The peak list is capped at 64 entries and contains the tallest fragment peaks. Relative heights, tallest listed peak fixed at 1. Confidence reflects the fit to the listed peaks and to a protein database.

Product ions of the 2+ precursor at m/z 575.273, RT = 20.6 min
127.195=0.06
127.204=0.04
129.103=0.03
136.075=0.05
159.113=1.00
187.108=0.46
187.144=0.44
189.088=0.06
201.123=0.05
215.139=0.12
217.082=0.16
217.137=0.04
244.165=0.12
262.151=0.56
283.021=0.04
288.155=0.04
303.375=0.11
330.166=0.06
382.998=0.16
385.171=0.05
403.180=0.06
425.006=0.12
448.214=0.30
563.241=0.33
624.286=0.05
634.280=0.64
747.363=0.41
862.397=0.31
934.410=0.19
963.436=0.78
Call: SVTDLADADSR [0.99]
PTMs: none
Backbone bonds with an ion: 7 of 10
Annotation:
m/z 159.113: a2
m/z 963.436: y9
m/z 634.280: y6
m/z 262.151: y2
m/z 187.108: b2
m/z 747.363: y7
m/z 563.241: y5
m/z 862.397: y8
m/z 448.214: y4
m/z 217.082: int. TD
m/z 189.088: int. TD-CO
m/z 403.180: b4
m/z 330.166: int. TDL
m/z 385.171: b4-H2O
m/z 201.123: int. VT
m/z 288.155: b3

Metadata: Proteins were subjected to digestion with trypsin. The experiment used HCD for fragmentation.